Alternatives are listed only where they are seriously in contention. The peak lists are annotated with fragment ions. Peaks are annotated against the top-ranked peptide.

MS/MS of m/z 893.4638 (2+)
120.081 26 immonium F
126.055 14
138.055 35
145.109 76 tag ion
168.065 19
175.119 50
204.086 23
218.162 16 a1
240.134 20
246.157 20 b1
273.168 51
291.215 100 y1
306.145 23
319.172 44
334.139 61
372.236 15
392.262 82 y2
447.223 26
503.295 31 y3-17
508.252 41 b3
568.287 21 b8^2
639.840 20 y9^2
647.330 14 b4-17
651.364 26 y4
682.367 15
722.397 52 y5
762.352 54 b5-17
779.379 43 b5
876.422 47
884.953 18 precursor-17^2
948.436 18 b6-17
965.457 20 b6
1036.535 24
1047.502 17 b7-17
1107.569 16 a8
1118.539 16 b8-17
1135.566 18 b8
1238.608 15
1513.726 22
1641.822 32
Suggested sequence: [iTRAQ4plex]-TFDRDWVAMQTK[iTRAQ4plex]
Posterior probability: 0.99
Modified residues: an iTRAQ 4-plex tag on the N-terminus and an iTRAQ 4-plex tag on K12
Theoretical neutral mass: 1784.9123 Da
Precursor mass error: +0.4 ppm
Bond coverage: 8 of 11
Protein's organism: Mus musculus
Precursor neutral mass: 1784.913 Da
Peptide ends: one end was not made by the enzyme

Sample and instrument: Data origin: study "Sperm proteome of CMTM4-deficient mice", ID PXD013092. Sample from Mus musculus. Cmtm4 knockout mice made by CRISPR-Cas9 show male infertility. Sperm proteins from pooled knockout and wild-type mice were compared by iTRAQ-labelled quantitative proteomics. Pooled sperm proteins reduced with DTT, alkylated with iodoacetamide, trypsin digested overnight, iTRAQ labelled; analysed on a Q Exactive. Sample details: material: sperm; itraq mix: Cmtm4 knockout and wild type. Digestion enzyme: trypsin. Spectra from Q Exactive.